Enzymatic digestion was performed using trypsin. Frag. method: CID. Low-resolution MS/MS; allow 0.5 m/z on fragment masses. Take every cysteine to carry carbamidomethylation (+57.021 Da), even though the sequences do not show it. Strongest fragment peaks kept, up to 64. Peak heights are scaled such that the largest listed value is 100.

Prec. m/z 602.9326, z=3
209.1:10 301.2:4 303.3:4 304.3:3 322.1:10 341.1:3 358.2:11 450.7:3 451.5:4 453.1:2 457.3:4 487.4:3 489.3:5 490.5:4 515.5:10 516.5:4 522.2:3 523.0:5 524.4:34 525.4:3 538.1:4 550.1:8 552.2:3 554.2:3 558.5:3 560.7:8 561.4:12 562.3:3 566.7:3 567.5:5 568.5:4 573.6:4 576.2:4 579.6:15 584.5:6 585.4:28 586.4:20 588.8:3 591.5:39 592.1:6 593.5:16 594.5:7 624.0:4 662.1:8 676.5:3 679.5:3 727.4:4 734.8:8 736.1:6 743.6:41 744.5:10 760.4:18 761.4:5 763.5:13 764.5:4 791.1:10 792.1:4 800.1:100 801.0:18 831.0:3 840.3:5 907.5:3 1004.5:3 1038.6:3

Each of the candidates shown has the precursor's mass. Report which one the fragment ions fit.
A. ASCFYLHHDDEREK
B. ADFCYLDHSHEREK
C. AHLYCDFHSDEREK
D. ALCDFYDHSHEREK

Option C, AHLYCDFHSDEREK.

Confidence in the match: very high
Annotated peaks: 800.1 = y12^2, 743.6 = y11^2, 524.4 = y8^2, 760.4 = b6, 579.6 = y13^3, 763.5 = y6, 561.4 = y4, 791.1 = y12-H2O^2, 209.1 = b2, 322.1 = b3, 515.5 = y8-H2O^2, 734.8 = y11-H2O^2 or y11-NH3^2, 662.1 = y10^2, 523.0 = b8^2, 761.4 = b6 iso1, 624.0 = b10^2, 764.5 = y6 iso1, 831.0 = b13^2, 907.5 = b7, 562.3 = y4 iso1, 676.5 = y5